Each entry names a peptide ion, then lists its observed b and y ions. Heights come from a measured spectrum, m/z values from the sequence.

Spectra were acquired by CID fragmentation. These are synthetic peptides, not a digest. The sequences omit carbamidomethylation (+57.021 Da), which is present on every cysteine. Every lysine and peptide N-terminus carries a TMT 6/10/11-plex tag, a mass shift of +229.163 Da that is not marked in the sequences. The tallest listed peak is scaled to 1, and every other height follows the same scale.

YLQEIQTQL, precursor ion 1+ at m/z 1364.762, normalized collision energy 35
393.234  0.04 b1
506.318  0.12 b2
634.376  0.31 b3
763.419  0.88 b4
859.452  0.03 y7
876.503  1.00 b5
1004.561  1.00 b6
1105.609  0.69 b7
1233.668  0.93 b8

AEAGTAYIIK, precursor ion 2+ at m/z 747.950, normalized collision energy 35
301.207  0.29 b1
376.276  1.00 y1
430.250  0.84 b2
489.360  0.90 y2
501.287  0.40 b3
558.308  0.29 b4
602.444  0.56 y3
659.356  0.46 b5
730.393  0.72 b6
765.507  0.61 y4
836.544  0.48 y5
893.457  0.93 b7
937.592  0.23 y6
994.613  0.60 y7
1006.541  0.91 b8
1065.651  0.63 y8
1119.625  0.64 b9
1194.693  0.30 y9

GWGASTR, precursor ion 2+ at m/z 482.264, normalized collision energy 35
175.119  0.44 y1
217.622  0.01 y4++
246.132  0.02 y5++
276.167  0.09 y2
287.192  0.21 b1
339.172  0.02 y6++
363.199  0.12 y3
434.236  0.15 y4
491.257  0.25 y5
530.292  0.35 b3
601.330  1.00 b4
677.337  0.25 y6
688.362  0.79 b5
789.409  0.54 b6

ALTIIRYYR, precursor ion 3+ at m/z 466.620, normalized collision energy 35
175.119  0.27 y1
301.207  0.14 b1
329.177  0.04 y4++
338.182  0.15 y2
385.719  0.04 y5++
414.291  0.32 b2
442.261  0.07 y6++
449.308  0.61 b6++
492.785  0.07 y7++
501.246  0.65 y3
515.339  1.00 b3
530.839  0.21 b7++
549.327  0.22 y8++
612.371  0.95 b8++
628.423  0.82 b4
657.347  0.02 y4
741.507  0.11 b5
770.431  0.03 y5

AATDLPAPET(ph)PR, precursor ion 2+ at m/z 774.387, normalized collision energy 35
272.172  0.54 y2
301.207  0.05 b1
372.244  0.04 b2
375.663  0.02 y6++
453.186  0.04 y3
473.292  0.09 b3
582.228  0.02 y4
588.319  1.00 b4
624.287  0.08 y11++
679.281  0.26 y5
701.403  0.49 b5
750.318  0.14 y6
798.456  0.02 b6
847.371  0.27 y7
869.493  0.36 b7
960.455  0.38 y8
966.546  0.03 b8
1075.482  0.03 y9
1095.588  0.10 b9
1176.530  0.04 y10
1247.567  0.03 y11
1276.602  0.02 b10
1373.655  0.03 b11

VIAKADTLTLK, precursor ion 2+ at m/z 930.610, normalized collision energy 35
329.239  0.14 b1
376.276  0.71 y1
442.323  0.29 b2
489.360  0.14 y2
528.845  0.14 b6++
590.407  0.14 y3
686.434  0.14 b9++
709.953  0.29 y9++
742.976  0.29 b10++
766.495  0.29 y10++
804.539  0.86 y5
870.618  0.14 b4
990.603  0.29 y7
1056.682  1.00 b6
1270.813  0.29 b8
1371.861  0.29 b9
1418.898  0.29 y9
1484.945  0.43 b10
1531.982  0.29 y10

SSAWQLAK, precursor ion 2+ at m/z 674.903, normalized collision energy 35
317.202  0.17 b1
376.276  0.74 y1
404.234  0.30 b2
447.313  1.00 y2
475.271  0.56 b3
516.806  0.01 y7++
560.397  0.72 y3
661.351  0.45 b4
688.456  0.43 y4
789.409  0.76 b5
874.535  0.74 y5
902.493  0.65 b6
945.572  0.29 y6
973.530  0.52 b7
1032.604  0.38 y7

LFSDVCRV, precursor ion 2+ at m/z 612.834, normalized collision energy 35
274.187  0.01 y2
343.254  0.14 b1
434.218  0.12 y3
490.323  0.07 b2
533.286  0.84 y4
554.295  0.33 b7++
577.355  0.03 b3
648.313  0.02 y5
692.382  1.00 b4
735.345  0.06 y6
791.450  0.18 b5
882.414  0.19 y7
951.481  0.08 b6